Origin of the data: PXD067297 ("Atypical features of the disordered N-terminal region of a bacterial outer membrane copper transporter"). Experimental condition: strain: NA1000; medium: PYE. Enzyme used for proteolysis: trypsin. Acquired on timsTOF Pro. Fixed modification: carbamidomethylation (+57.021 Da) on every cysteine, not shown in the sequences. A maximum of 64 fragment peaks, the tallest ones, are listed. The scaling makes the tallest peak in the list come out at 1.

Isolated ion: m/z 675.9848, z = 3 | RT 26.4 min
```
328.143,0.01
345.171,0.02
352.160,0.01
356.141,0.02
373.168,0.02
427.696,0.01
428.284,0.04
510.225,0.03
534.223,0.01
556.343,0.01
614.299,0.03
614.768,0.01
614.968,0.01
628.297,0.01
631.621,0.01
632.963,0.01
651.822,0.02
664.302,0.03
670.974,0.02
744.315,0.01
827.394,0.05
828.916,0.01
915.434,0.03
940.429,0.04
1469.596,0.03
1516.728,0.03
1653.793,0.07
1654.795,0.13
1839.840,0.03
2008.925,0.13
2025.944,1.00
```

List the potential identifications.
{"WWHDVQMKDEDQPIAK": "confident"}

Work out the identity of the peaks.
* 2025.944 = parent
* 1654.795 = y_14 M+1
* 1653.793 = y_14
* 827.394 = y_14++
* 428.284 = y_4
* 940.429 = b_15++
* 1516.728 = y_13
* 1839.840 = y_15
* 510.225 = b_3
* 915.434 = y_8
* 373.168 = b_2
* 345.171 = a_2
* 651.822 = y_11++
* 556.343 = y_5
* 352.160 = internal-HDV